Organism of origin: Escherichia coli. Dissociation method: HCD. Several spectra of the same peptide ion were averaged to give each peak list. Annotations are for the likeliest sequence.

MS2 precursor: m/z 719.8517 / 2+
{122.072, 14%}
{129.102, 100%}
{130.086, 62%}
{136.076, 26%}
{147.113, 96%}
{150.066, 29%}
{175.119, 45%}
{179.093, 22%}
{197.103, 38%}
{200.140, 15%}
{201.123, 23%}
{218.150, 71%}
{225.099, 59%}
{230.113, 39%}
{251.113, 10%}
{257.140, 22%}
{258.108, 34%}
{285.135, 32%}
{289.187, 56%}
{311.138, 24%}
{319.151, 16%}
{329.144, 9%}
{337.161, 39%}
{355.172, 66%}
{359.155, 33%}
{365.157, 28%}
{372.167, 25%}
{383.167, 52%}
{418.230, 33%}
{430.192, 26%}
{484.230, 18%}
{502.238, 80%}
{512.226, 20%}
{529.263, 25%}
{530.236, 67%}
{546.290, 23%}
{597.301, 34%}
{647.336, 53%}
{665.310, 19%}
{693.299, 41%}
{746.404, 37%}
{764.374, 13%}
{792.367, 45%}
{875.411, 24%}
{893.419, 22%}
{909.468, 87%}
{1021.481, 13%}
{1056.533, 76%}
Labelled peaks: 147.113 -> y1 +K, 218.150 -> y2 +A, 289.187 -> y3 +A, 418.230 -> y4 +E, 546.290 -> y5 +Q, 647.336 -> y6 +T, 746.404 -> y7 +V, 909.468 -> y8 +Y, 1056.533 -> y9 +F, 597.301 -> y10^2 +H, 383.167 -> b4, 530.236 -> b5 +F, 693.299 -> b6 +Y, 792.367 -> b7 +V, 893.419 -> b8 +T, 1021.481 -> b9 +Q, 129.102 -> y1-18, 130.086 -> y1-17, 200.140 -> y2-18, 201.123 -> y2-17, 529.263 -> y5-17, 365.157 -> b4-18, 512.226 -> b5-18, 875.411 -> b8-18, 502.238 -> b9-18^2, 355.172 -> a4, 665.310 -> a6, 764.374 -> a7, 197.103 -> internal SH-28, 225.099 -> internal SH, 230.113 -> internal TQ, 257.140 -> internal HF-28, 258.108 -> internal QE, 285.135 -> internal HF, 311.138 -> internal FY, 329.144 -> internal QEA, 359.155 -> internal TQE, 372.167 -> internal SHF, 430.192 -> internal TQEA, 136.076 -> immonium Y
Peptide call: GTSHFYVTQEAAK (prob. 99%)
Modifications: none; Elemental formula: C64H95N17O21; Monoisotopic mass: 1437.6888 Da; Organism: Escherichia coli